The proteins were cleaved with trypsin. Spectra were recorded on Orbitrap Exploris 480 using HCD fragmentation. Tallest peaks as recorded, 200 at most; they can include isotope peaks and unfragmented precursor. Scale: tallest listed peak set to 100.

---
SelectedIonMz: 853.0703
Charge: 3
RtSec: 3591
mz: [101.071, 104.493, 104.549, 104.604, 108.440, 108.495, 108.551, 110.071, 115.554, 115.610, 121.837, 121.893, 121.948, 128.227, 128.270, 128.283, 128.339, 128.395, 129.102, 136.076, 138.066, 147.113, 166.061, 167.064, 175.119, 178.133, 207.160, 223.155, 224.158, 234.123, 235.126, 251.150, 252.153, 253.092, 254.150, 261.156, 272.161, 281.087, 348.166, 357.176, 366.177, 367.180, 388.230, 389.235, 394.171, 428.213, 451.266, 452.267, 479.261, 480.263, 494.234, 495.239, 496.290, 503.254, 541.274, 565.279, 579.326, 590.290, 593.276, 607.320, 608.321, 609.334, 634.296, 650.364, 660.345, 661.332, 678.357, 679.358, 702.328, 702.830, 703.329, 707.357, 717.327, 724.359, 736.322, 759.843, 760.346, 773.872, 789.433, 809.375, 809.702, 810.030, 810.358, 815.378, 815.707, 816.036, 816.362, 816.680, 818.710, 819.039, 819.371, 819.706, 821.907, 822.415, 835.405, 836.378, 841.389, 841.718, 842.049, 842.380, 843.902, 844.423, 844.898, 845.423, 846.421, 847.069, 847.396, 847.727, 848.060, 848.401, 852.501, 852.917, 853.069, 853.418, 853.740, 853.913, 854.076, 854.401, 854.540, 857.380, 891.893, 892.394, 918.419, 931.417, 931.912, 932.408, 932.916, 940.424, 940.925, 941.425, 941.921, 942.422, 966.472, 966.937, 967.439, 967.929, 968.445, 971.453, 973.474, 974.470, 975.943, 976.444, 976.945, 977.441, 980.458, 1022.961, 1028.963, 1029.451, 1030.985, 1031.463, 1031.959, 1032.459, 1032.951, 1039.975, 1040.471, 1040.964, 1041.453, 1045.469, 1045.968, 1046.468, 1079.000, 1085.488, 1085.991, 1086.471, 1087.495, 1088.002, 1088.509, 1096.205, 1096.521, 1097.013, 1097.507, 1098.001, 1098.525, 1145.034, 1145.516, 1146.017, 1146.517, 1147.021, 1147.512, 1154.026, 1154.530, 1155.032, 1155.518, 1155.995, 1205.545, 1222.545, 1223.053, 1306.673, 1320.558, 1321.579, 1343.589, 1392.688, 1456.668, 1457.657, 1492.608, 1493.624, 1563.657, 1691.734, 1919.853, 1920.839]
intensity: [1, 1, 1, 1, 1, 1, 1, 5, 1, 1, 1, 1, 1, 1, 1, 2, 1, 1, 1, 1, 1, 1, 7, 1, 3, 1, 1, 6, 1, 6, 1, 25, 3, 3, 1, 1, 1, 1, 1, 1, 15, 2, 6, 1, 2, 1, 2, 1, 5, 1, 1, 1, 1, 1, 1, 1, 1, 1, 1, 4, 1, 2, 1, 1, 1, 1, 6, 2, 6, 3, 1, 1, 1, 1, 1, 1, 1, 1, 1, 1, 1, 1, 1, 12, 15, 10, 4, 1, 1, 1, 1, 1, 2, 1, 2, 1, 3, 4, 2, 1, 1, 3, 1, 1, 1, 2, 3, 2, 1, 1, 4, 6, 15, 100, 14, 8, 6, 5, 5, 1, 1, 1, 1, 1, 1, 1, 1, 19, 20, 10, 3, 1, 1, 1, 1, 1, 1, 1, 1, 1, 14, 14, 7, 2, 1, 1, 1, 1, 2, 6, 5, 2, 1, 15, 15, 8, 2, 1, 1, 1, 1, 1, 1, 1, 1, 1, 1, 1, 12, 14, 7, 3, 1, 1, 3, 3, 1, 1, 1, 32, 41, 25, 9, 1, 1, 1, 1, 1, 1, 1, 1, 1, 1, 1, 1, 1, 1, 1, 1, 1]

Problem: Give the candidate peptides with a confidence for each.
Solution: LHDIQAPTYDC(+57.02)NREPIMDVNR [very strong]

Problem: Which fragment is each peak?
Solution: imm. Q 101.071, imm. H 110.071, imm. Y 136.076, y1 175.119, a2 223.155, a2 13C 224.158, b2 251.150, b2 13C 252.153, internal-HD 253.092, b3-H2O 348.166, internal-DIQ 357.176, b3 366.177, b3 13C 367.180, y3 388.230, y3 13C 389.235, internal-DIQA 428.213, a4 451.266, a4 13C 452.267, b4 479.261, b4 13C 480.263, internal-HDIQ 494.234, internal-HDIQ 13C 495.239, internal-REPI 496.290, y4 503.254, a5 579.326, b5-NH3 590.290, b5 607.320, b5 13C 608.321, y5 634.296, a6 650.364, b6-H2O 660.345, b6-NH3 661.332, b6 678.357, b6 13C 679.358, y11^2 702.328, y11^2 13C 702.830, y11^2 13C2 703.329, y12^2 759.843, y12^2 13C 760.346, y20^3 815.378, y20^3 13C 815.707, y20^3 13C2 816.036, parent-H2O^3 847.069, parent-H2O^3 13C 847.396, parent-H2O^3 13C2 847.727, parent-H2O^3 13C3 848.060, parent^3 853.069, b14^2 857.380, y14^2 891.893, y14^2 13C 892.394, y15-H2O^2 931.417, y15-NH3^2 931.912, y15-NH3^2 13C 932.408, y15-NH3^2 13C2 932.916, y15^2 940.424, y15^2 13C 940.925, y15^2 13C2 941.425, y15^2 13C3 941.921, y16-H2O^2 966.937, y8 973.474, y8 13C 974.470, y16^2 975.943, y16^2 13C 976.444, y16^2 13C2 976.945, y16^2 13C3 977.441, y17-NH3^2 1031.463, y17-NH3^2 13C 1031.959, y17-NH3^2 13C2 1032.459, y17-NH3^2 13C3 1032.951, y17^2 1039.975, y17^2 13C 1040.471, y17^2 13C2 1040.964, b18^2 1085.488, b18^2 13C 1085.991, y18^2 1096.521, y19-NH3^2 1145.516, y19-NH3^2 13C 1146.017, y19-NH3^2 13C2 1146.517, y19-NH3^2 13C3 1147.021, y19^2 1154.026, y19^2 13C 1154.530, y19^2 13C2 1155.032, y20^2 1222.545, y20^2 13C 1223.053